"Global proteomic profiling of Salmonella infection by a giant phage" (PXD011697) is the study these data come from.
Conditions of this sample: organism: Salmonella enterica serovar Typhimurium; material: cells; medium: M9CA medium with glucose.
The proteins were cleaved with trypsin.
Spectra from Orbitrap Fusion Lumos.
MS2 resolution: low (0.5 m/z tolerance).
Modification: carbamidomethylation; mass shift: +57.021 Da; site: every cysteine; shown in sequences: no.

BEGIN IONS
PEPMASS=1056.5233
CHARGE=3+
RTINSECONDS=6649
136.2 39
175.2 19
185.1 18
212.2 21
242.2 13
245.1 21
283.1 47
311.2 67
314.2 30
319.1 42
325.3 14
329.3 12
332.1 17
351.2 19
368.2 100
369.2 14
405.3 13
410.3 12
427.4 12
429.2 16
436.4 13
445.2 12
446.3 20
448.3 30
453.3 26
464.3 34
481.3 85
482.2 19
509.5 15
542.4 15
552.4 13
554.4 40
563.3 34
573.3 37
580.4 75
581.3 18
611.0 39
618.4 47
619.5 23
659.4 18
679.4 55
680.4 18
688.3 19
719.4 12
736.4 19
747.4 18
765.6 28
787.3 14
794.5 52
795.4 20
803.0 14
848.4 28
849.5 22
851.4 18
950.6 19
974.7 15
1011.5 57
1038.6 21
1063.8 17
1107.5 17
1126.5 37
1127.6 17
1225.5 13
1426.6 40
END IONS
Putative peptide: [Delta:H(2)C(2)]-QGVGLVVDPM[Oxidation]SLQYLVGGSVDYTEGLEGSR - fairly high
Theoretical neutral mass: 3166.5492 Da | Precursor mass error: -0.4 ppm | Bond coverage: 20 of 29 | Order taken from the database: Q1-G2, S11-Y14, L15-V16, G17-S19, G25-L26, G28-S29
Fragment assignments:
y1: 175.2
y3: 319.1
y4: 448.3
y6: 618.4
y7: 747.4
y8: 848.4
y9: 1011.5
y10: 1126.5
y11: 1225.5
y14: 1426.6
b2: 212.2
b3: 311.2
b4: 368.2
b5: 481.3
b6: 580.4
b7: 679.4
b8: 794.5
b9^2: 446.3
b10: 1038.6
b14^2: 765.6
y2-NH3: 245.1
b4-NH3: 351.2
b11-H2O: 1107.5
a3: 283.1
a5: 453.3
a6: 552.4
b6-NH3 or b11^2: 563.3
imm(Y): 136.2
b4 isotope: 369.2
b5 isotope: 482.2
b6 isotope: 581.3
y6 isotope: 619.5
b7 isotope: 680.4
b8 isotope: 795.4
y10 isotope: 1127.6